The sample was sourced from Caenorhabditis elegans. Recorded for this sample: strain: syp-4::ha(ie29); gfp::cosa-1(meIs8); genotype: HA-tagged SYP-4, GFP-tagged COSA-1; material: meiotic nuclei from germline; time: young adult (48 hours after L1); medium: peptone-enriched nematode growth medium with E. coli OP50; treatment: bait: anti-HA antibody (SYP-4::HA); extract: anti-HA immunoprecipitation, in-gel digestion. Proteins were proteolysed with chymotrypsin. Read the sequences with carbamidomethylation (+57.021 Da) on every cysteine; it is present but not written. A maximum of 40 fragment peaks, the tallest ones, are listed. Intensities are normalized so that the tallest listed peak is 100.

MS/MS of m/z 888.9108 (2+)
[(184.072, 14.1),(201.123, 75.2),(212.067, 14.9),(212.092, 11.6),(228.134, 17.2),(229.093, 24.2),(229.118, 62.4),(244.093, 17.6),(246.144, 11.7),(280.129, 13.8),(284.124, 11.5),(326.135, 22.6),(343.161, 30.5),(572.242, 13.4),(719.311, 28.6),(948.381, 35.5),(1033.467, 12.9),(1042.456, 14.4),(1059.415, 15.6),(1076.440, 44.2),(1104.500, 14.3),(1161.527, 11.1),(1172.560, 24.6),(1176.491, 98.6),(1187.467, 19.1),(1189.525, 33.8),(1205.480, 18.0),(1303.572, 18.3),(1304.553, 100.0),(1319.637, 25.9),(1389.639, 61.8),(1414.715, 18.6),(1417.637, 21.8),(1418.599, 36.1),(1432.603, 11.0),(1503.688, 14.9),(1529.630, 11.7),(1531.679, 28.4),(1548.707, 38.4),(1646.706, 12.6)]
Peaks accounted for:
246.144,y2 +NL
1172.560,y10
1319.637,y11 +F
1548.707,y14 +GGD
229.118,b2 +VE
343.161,b4 +GG
1176.491,b11
1304.553,b12 +Q
1417.637,b13 +I
1531.679,b14 +N
228.134,y2-H2O
201.123,a2
1389.639,a13
1503.688,a14
229.093,internal NN
244.093,internal DQ
Best match: VEGGDFGNREDQINNL (prob. 99%)
Mods: none
Molecular formula: C73H113N23O29
Monoisotopic mass: 1775.8075 Da
Precursor mass error: -0.2 ppm
Bonds covered: 8 of 15
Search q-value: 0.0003
Neutral mass: 1775.807 Da